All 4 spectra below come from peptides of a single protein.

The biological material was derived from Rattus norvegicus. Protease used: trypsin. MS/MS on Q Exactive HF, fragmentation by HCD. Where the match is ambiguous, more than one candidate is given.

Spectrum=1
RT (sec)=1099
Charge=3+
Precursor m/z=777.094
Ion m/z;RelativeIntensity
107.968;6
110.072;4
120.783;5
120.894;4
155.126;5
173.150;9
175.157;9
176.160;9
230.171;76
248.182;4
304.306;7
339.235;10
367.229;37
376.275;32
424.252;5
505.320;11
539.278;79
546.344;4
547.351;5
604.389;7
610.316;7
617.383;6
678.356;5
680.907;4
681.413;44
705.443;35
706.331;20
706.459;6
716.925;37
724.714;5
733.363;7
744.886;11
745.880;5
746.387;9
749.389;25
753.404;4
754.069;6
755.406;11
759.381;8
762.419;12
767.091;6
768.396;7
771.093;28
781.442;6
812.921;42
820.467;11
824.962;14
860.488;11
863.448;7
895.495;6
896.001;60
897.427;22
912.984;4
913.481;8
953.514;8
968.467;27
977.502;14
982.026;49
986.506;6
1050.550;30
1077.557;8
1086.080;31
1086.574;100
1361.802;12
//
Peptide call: (tmt)-HGDAASEAPSK(tmt)DTVEK(tmt) (prob. 99%)
Peak labels: b3 = 539.28, whole tag = 230.17, y13++ = 896.00, y15++ = 982.03, y8++ = 681.41, b12++ = 812.92, y9++ = 716.93, b1 = 367.23, y4 = 705.44, y1 = 376.28, parent-H2O+++ = 771.09, b8 = 968.47, b7 = 897.43, b15++ = 977.50, y11++ = 824.96, y8 = 1361.80, y12++ = 860.49, y2 = 505.32, y5 = 820.47, b11++ = 755.41, a1 = 339.24, y14++ = 953.51, b14++ M+1 = 913.48, b13++ = 863.45, b4 = 610.32, y3 = 604.39, y10++ = 781.44, b2 = 424.25, Imm-H = 110.07, b14++ = 912.98

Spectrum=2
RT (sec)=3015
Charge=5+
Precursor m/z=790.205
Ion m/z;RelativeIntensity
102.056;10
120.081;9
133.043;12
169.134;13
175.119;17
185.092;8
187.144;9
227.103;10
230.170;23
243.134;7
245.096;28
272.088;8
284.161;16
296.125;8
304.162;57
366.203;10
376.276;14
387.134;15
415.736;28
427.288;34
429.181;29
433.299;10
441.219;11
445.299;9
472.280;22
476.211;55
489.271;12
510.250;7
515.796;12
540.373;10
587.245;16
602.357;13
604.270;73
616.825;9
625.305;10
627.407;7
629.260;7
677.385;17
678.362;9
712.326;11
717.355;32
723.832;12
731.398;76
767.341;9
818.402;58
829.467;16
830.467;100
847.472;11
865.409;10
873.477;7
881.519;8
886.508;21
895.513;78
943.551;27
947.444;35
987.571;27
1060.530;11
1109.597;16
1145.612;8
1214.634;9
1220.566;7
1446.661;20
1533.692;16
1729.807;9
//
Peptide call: (tmt)-C(cam)VLEVISDSLSK(tmt)PSPM(ox)PVSPEC(cam)LETLQGDER (prob. 99%)
Peak labels: b5 = 830.47, b12++ = 895.51, b4 = 731.40, y5 = 604.27, y7 = 818.40, y2 = 304.16, y4 = 476.21, y8 = 947.44, internal SK(tmt)-H2O = 427.29, y6 = 717.36, internal PSPM(ox) = 429.18, internal PM(ox) = 245.10, b6 = 943.55, whole tag = 230.17, b12-H2O++ = 886.51, y12 = 1446.66, y1 = 175.12, y5-NH3 = 587.25, y13 = 1533.69, internal PVS = 284.16, b16++ = 1109.60, internal PEC(cam) = 387.13, b3 = 602.36, b2 = 489.27, Imm-C(cam) = 133.04, y12++ = 723.83, y9 = 1060.53, internal PM(ox)PV = 441.22, internal PE = 227.10, Imm-E = 102.06, internal PSPM(ox)PV = 625.31, y15++ = 865.41, b9-H2O = 1214.63, internal SK(tmt) = 445.30, y15 = 1729.81, y13++ = 767.34, internal PS = 185.09, b8 = 1145.61, internal PEC(cam)LE = 629.26, y10 = 1220.57, internal LE = 243.13

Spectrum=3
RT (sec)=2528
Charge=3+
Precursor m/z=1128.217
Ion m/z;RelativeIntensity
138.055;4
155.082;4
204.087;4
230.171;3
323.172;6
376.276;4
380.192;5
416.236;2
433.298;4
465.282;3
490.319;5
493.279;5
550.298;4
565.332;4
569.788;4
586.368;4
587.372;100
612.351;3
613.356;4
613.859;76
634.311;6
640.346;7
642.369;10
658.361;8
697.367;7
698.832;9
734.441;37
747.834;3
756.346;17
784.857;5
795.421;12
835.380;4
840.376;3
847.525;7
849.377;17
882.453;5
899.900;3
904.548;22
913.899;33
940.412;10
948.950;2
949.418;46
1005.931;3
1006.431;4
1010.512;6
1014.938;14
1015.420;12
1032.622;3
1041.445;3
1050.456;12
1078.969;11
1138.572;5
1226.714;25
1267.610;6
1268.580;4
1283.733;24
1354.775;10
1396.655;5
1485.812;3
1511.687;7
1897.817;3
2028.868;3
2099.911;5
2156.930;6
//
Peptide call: (tmt)-GELEHSQQEEDGEEAMAGPPQGLFPGGK(tmt) (prob. 99%)
Peak labels: y4 = 587.37, y10++ = 613.86, b15++ = 949.42, y5 = 734.44, b14++ = 913.90, y10 = 1226.71, y11 = 1283.73, y7 = 904.55, b13++ = 849.38, b11++ = 756.35, b16++ = 1014.94, b17++ = 1050.46, b5 = 795.42, b18++ = 1078.97, y11++ = 642.37, b15-H2O++ = 940.41, y12 = 1354.78, b10++ = 698.83, b4 = 658.36, y6 = 847.53, b4-H2O = 640.35, b11 = 1511.69, b9++ = 634.31, b18 = 2156.93, b9 = 1267.61, internal PPQ = 323.17, b7 = 1010.51, internal PPQGL = 493.28, b6 = 882.45, internal LEH = 380.19, b10 = 1396.66, y3 = 490.32, b8 = 1138.57, b17 = 2099.91, b12++ = 784.86, y9++ = 565.33, b8++ = 569.79, b16-NH3++ = 1006.43, internal GP = 155.08, y1 = 376.28, y2 = 433.30, y13 = 1485.81, b16-H2O++ = 1005.93, b16 = 2028.87, whole tag = 230.17, b17-H2O++ = 1041.45, b15 = 1897.82, b13-H2O++ = 840.38, b11-NH3++ = 747.83, b2 = 416.24

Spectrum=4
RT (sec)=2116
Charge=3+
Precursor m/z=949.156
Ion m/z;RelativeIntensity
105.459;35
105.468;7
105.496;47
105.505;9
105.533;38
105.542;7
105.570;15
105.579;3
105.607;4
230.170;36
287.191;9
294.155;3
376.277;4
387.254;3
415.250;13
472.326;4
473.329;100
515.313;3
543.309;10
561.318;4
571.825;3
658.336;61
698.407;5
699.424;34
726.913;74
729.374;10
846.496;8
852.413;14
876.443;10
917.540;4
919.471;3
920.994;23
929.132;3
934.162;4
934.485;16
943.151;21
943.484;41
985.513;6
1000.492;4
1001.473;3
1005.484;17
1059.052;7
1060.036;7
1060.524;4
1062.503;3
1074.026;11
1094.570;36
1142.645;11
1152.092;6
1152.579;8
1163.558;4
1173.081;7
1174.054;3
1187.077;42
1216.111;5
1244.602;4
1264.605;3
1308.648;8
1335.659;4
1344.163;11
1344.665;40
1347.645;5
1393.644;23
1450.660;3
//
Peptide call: (tmt)-GQQDAFEGTTEGPRPQAFPEPK(tmt) (prob. 99%)
Peak labels: y2 = 473.33, y11++ = 726.91, b4 = 658.34, b20++ = 1187.08, parent-NH3+++ = 943.48, whole tag = 230.17, y18++ = 1094.57, y4 = 699.42, y15++ = 920.99, b11 = 1393.64, parent-H2O+++ = 943.15, b7 = 1005.48, b14++ = 852.41, b2 = 415.25, b18++ = 1074.03, y8 = 1142.65, b5 = 729.37, b6 = 876.44, b3 = 543.31, b1 = 287.19, y5 = 846.50, y17++ = 1059.05, y16++ = 985.51, y19++ = 1152.09, y10++ = 698.41, y20++ = 1216.11, y1 = 376.28, b9 = 1163.56, b17++ = 1000.49, y6 = 917.54, b10 = 1264.61, a2 = 387.25, b8 = 1062.50, y8++ = 571.83, a3 = 515.31, b12 = 1450.66

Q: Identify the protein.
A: Chromogranin-A (Chga, P10354).

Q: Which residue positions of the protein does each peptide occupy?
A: CVLEVISDSLSKPSPMPVSPECLETLQGDER (35-65), HGDAASEAPSKDTVEK (132-147), GQQDAFEGTTEGPRPQAFPEPK (154-175), GELEHSQQEEDGEEAMAGPPQGLFPGGK (307-334).

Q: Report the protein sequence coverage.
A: 97 of its 466 residues (21%).